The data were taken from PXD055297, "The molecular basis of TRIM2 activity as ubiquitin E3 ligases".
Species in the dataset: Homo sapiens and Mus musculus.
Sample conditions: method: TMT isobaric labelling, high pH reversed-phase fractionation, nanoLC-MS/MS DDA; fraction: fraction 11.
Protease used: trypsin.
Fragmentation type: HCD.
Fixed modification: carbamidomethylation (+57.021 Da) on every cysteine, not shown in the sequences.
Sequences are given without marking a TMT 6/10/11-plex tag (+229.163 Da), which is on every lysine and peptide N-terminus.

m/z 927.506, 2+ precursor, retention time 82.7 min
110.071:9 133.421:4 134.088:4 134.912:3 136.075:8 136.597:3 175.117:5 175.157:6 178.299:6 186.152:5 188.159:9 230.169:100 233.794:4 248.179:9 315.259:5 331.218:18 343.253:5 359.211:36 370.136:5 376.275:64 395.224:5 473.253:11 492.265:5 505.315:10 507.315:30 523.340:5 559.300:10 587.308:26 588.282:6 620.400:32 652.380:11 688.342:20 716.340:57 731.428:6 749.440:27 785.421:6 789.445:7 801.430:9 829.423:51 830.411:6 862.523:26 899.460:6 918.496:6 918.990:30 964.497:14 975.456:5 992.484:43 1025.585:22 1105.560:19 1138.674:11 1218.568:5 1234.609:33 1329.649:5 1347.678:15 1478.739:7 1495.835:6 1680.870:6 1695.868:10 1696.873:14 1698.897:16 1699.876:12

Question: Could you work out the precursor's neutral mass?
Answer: 1852.997 Da [(m/z − 1.00728) × 2].

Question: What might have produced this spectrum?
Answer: ENNELYLELMK
Reliability: secure

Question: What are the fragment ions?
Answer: imm(Y) at 136.075 | whole tag at 230.169 | a1 at 331.218 | b1 at 359.211 | y1 at 376.275 | b2 at 473.253 | y2 at 507.315 | a3 at 559.300 | y3 at 620.400 | a4 at 688.342 | b4 at 716.340 | y4-H2O at 731.428 | y4 at 749.440 | a5 at 801.430 | b5 at 829.423 | y5 at 862.523 | precursor-H2O²⁺ at 918.496 | precursor-NH3²⁺ at 918.990 | a6 at 964.497 | b6-NH3 at 975.456 | b6 at 992.484 | y6 at 1025.585 | b7 at 1105.560 | y7 at 1138.674 | b8 at 1234.609 | b10 at 1478.739

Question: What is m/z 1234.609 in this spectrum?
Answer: mz=1234.609; ion=b8; description=the first 8 residues (ENNELYLE), charge 1+